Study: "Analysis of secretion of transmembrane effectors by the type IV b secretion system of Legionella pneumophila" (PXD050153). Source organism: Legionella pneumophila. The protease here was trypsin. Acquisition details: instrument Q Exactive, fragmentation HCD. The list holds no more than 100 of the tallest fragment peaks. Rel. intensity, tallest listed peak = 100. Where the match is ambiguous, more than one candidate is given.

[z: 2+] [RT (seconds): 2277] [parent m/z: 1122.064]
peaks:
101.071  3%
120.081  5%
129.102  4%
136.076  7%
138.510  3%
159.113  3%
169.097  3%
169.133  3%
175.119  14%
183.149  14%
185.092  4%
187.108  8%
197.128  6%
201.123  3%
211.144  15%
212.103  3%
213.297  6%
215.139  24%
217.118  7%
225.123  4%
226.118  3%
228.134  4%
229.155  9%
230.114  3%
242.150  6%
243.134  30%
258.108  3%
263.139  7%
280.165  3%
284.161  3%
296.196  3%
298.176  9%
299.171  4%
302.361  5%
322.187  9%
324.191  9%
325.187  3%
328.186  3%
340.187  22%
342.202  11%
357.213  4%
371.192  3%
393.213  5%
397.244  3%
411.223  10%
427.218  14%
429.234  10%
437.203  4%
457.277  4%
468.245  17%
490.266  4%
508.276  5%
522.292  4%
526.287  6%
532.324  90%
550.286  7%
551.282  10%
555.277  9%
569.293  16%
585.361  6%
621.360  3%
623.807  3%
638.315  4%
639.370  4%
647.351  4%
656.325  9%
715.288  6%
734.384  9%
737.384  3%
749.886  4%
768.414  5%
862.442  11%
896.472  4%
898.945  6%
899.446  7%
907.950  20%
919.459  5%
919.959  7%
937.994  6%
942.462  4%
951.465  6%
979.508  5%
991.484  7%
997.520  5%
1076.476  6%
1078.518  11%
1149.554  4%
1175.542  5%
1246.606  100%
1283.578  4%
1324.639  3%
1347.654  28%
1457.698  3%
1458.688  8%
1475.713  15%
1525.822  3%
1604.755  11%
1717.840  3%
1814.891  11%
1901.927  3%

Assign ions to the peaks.
101.07 = Q immonium | 120.08 = F immonium | 159.11 = int VS-28 | 169.10 = int PA | 175.12 = y1 | 183.15 = int PL-28 | 185.09 = int SP | 187.11 = int VS | 211.14 = int PL | 212.10 = int QT-18 | 215.14 = a2 | 225.12 = b2-18 | 230.11 = int QT | 243.13 = b2 | 258.11 = int EQ | 280.17 = int SPL-18 | 284.16 = int VSP | 298.18 = int SPL | 322.19 = y2 | 324.19 = b3-18 | 340.19 = int PLE | 342.20 = b3 | 371.19 = int LEQ | 397.24 = int IVSP | 411.22 = b4-18 | 427.22 = int SPLE | 429.23 = b4 | 468.25 = int PLEQ | 508.28 = b5-18 | 526.29 = b5 | 532.32 = y4 | 569.29 = int PLEQT | 621.36 = b6-18 | 623.81 = y11^2 | 639.37 = b6 | 647.35 = y5 | 734.38 = y6 | 768.41 = b7 | 862.44 = y7 | 896.47 = b8 | 898.95 = y16-18^2 | 899.45 = y16-18^2+i | 907.95 = y16^2 | 942.46 = y17-18^2 | 951.47 = y17^2 | 979.51 = b9-18 | 991.48 = y8 | 997.52 = b9 | 1078.52 = y9 | 1149.55 = y10 | 1246.61 = y11 | 1347.65 = y12 | 1457.70 = y13-18 | 1458.69 = y13-17 | 1475.71 = y13 | 1604.76 = y14 | 1717.84 = y15 | 1814.89 = y16 | 1901.93 = y17

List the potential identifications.
EIVSPLEQTPASEQSDPIFR, 99%

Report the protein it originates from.
Alpha/beta fold hydrolase (JBJ86_10835, A0AAN5T166), residues 43 to 62.